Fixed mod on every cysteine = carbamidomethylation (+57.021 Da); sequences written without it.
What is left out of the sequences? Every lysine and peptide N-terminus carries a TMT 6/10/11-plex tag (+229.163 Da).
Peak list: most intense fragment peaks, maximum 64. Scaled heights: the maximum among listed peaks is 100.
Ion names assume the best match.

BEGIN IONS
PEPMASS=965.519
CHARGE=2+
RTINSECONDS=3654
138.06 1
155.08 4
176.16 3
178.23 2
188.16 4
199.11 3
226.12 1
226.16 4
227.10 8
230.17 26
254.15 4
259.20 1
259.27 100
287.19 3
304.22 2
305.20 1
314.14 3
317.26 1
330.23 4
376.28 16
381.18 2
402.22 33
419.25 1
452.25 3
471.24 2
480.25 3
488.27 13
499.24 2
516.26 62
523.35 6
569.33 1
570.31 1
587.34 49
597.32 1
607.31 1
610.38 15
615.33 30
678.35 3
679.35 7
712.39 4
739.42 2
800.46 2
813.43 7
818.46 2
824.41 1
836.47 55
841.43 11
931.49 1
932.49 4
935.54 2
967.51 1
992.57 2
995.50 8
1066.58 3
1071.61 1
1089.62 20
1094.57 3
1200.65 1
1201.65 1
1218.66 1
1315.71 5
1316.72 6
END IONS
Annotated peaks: 376.28 y1, 523.35 y2, 610.38 y3, 739.42 y4, 836.47 y5, 935.54 y6, 992.57 y7, 1089.62 y8, 1218.66 y9, 1315.71 y10, 287.19 b1, 402.22 b2, 516.26 b3, 615.33 b4, 712.39 b5, 841.43 b6, 995.50 b8, 1094.57 b9, 818.46 y5-H2O, 1071.61 y8-H2O, 1200.65 y9-H2O, 813.43 y13-H2O(2+), 499.24 b3-NH3, 597.32 b4-H2O, 824.41 b6-NH3, 259.20 a1, 488.27 a3, 587.34 a4, 967.51 a8, 1066.58 a9, 155.08 int. PG, 199.11 int. PE-CO, 227.10 int. PE, 254.15 int. PGV, 314.14 int. PES, 381.18 int. PEPG, 480.25 int. PEPGV, 230.17 whole tag, 1201.65 y9-H2O+i, 1316.72 y10+i
Candidate: GDNVPEPGVPESFK
Posterior probability: 99%
Other possibilities: none
PTMs: only the fixed ones | Chemical formula: C81[13C]8H138N18[15N]2O27 | Bonds covered: 13 of 13 | Species: Bacillus subtilis | Order not shown by the fragments: none

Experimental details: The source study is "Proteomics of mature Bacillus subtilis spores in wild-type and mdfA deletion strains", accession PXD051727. The sample derives from Bacillus subtilis PY79. Recorded for this sample: strain: PY79; material: mature spores; extract: high pH reversed-phase peptide fraction; fraction: 3. The protease used was trypsin. Acquisition was done on Orbitrap Fusion.